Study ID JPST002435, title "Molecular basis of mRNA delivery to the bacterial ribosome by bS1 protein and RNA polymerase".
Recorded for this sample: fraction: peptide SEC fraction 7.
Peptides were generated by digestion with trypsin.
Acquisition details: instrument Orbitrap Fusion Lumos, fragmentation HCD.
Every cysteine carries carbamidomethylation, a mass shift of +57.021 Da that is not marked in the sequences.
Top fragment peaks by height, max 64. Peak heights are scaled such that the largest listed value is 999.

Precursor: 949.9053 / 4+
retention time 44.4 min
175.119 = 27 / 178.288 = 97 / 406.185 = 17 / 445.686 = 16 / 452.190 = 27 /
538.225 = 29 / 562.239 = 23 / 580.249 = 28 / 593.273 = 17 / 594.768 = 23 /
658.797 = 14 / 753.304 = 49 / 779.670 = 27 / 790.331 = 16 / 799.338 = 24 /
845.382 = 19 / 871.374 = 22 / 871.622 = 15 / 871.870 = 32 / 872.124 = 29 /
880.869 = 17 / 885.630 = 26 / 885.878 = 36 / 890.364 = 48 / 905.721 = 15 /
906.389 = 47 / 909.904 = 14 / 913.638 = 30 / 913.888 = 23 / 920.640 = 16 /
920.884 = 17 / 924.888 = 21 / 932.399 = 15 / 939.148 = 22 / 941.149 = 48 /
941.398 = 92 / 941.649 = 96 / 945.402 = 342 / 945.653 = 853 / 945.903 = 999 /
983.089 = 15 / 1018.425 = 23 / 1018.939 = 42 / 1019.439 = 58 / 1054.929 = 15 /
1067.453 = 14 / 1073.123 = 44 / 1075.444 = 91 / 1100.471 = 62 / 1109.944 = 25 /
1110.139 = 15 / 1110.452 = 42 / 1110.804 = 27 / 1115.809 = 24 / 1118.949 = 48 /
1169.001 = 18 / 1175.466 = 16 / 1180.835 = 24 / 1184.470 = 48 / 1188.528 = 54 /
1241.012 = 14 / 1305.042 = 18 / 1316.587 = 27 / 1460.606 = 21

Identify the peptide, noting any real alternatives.
1) EQGHQGNTTETGGYHYSMEEMLQLGQHCSMAER | 0.99

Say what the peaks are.
y1 175.119, y7^2 445.686, b4 452.190, y9^2 538.225, b5-18 562.239, b5 580.249, y5 593.273, y10^2 594.768, y11^2 658.797, y6 753.304, y19^3 779.670, b15-18^2 790.331, b15^2 799.338, y14^2 845.382, y30^4 871.374, y30^4 isotope 871.622, b16-18^2 871.870, b16^2 880.869, y31^4 885.630, y31^4 isotope 885.878, y7 890.364, y23^3 905.721, y15^2 909.904, prec-18^4 945.402, prec-17^4 945.653, prec-17^4 isotope 945.903, y8 1018.425, y17^2 1018.939, y17^2 isotope 1019.439, y28^3 1073.123, y9 1075.444, y18^2 1100.471, b20-18^2 1109.944, b20-18^2 isotope 1110.452, y29^3 1115.809, b20^2 1118.949, y19^2 1169.001, b21-18^2 1175.466, b21^2 1184.470, y10 1188.528, b22^2 1241.012, b23^2 1305.042, y11 1316.587, b14 1460.606